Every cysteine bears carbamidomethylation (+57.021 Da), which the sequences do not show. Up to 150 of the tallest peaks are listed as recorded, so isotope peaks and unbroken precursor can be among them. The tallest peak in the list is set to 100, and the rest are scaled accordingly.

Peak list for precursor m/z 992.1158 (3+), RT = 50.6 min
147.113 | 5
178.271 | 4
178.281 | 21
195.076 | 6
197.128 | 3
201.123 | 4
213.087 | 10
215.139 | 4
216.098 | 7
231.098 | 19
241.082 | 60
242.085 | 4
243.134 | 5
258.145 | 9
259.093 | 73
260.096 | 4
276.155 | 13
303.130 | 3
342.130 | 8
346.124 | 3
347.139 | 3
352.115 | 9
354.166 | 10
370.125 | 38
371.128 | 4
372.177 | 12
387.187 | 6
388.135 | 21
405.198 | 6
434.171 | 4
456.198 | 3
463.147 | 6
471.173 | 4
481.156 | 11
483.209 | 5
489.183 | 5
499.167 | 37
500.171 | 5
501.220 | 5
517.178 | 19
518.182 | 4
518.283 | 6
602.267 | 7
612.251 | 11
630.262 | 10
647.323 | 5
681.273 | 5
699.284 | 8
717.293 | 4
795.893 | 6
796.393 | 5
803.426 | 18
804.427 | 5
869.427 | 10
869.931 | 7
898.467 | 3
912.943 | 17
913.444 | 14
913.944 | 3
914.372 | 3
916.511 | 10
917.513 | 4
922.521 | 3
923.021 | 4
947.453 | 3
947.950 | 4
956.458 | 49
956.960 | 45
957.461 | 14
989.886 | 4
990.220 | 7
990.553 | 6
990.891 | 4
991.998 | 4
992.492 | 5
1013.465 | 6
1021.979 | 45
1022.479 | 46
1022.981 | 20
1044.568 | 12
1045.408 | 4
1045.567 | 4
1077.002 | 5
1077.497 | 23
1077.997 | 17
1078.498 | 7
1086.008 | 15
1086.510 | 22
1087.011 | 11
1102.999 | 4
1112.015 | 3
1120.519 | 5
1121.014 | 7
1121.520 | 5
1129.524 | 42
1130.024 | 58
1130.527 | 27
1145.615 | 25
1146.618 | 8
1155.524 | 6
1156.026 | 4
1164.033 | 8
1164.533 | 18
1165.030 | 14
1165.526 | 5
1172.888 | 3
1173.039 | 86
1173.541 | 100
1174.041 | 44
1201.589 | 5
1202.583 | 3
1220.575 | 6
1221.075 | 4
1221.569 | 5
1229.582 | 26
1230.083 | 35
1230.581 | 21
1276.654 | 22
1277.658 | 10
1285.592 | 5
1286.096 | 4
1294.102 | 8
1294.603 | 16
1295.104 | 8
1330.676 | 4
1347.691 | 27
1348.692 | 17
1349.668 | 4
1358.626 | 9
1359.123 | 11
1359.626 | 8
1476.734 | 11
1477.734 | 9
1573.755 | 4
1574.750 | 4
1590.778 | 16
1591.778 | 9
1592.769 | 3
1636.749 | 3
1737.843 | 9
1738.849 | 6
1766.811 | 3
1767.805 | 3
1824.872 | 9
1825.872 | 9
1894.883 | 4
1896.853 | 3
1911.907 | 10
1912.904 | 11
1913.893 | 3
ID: EEEELSSQMSSFNEAMTQIRELEEK, probability 99%
Elemental formula: C122H196N32O50S2 | Organism: Homo sapiens | Order not shown by the fragments: none
Peak assignments: 147.113 [y1]; 276.155 [y2]; 405.198 [y3]; 518.283 [y4]; 647.323 [y5]; 803.426 [y6]; 916.511 [y7]; 1044.568 [y8]; 1145.615 [y9]; 1276.654 [y10]; 1347.691 [y11]; 1476.734 [y12]; 1590.778 [y13]; 795.893 [y13²⁺]; 1737.843 [y14]; 869.427 [y14²⁺]; 1824.872 [y15]; 912.943 [y15²⁺]; 1911.907 [y16]; 956.458 [y16²⁺]; 1021.979 [y17²⁺]; 1086.008 [y18²⁺]; 1129.524 [y19²⁺]; 1173.039 [y20²⁺]; 1229.582 [y21²⁺]; 1294.102 [y22²⁺]; 1358.626 [y23²⁺]; 259.093 [b2]; 388.135 [b3]; 517.178 [b4]; 630.262 [b5]; 717.293 [b6]; 258.145 [y2-H2O]; 387.187 [y3-H2O]; 1330.676 [y11-NH3]; 1573.755 [y13-NH3]; 1894.883 [y16-NH3]; 947.453 [y16-H2O²⁺]; 947.950 [y16-NH3²⁺]; 1013.465 [y17-NH3²⁺]; 1077.002 [y18-H2O²⁺]; 1077.497 [y18-NH3²⁺]; 1120.519 [y19-H2O²⁺]; 1164.033 [y20-H2O²⁺]; 1164.533 [y20-NH3²⁺]; 1220.575 [y21-H2O²⁺]; 241.082 [b2-H2O]; 370.125 [b3-H2O]; 499.167 [b4-H2O]; 612.251 [b5-H2O]; 699.284 [b6-H2O]; 914.372 [b8-H2O]; 1045.408 [b9-H2O]; 231.098 [a2]; 489.183 [a4]; 602.267 [a5]; 201.123 [internal LS]; 215.139 [internal EL-CO]; 216.098 [internal SQ]; 243.134 [internal EL]; 303.130 [internal SSQ]; 347.139 [internal SQM]; 354.166 [internal EEL-H2O]; 372.177 [internal EEL]; 434.171 [internal SSQM]; 501.220 [internal EEEL]; 242.085 [b2-H2O 13C]; 260.096 [b2 13C]; 371.128 [b3-H2O 13C]; 500.171 [b4-H2O 13C]; 518.182 [b4 13C]; 796.393 [y13²⁺ 13C]; 804.427 [y6 13C]; 869.931 [y14²⁺ 13C]; 913.444 [y15²⁺ 13C]; 913.944 [y15²⁺ 13C2]; 917.513 [y7 13C]; 956.960 [y16²⁺ 13C]; 957.461 [y16²⁺ 13C2]; 1022.479 [y17²⁺ 13C]; 1022.981 [y17²⁺ 13C2]; 1045.567 [y8 13C]; 1077.997 [y18-NH3²⁺ 13C]; 1078.498 [y18-NH3²⁺ 13C2]; 1086.510 [y18²⁺ 13C]; 1087.011 [y18²⁺ 13C2]; 1121.014 [y19-H2O²⁺ 13C]; 1121.520 [y19-H2O²⁺ 13C2]; 1130.024 [y19²⁺ 13C]; 1130.527 [y19²⁺ 13C2]; 1146.618 [y9 13C]; 1165.030 [y20-NH3²⁺ 13C]; 1165.526 [y20-NH3²⁺ 13C2]; 1173.541 [y20²⁺ 13C]; 1174.041 [y20²⁺ 13C2]; 1221.075 [y21-H2O²⁺ 13C]; 1221.569 [y21-H2O²⁺ 13C2]; 1230.083 [y21²⁺ 13C]; 1230.581 [y21²⁺ 13C2]; 1277.658 [y10 13C]; 1294.603 [y22²⁺ 13C]; 1295.104 [y22²⁺ 13C2]; 1348.692 [y11 13C]; 1359.123 [y23²⁺ 13C]; 1359.626 [y23²⁺ 13C2]; 1477.734 [y12 13C]; 1574.750 [y13-NH3 13C]; 1591.778 [y13 13C]; 1592.769 [y13 13C2]; 1738.849 [y14 13C]; 1825.872 [y15 13C]; 1912.904 [y16 13C]; 1913.893 [y16 13C2]

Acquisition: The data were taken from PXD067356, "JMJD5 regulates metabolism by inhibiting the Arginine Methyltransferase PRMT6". Organisms in this study: Homo sapiens and Mus musculus. Enzyme: trypsin. For these measurements the instrument was Orbitrap Fusion Lumos and fragmentation was done by HCD.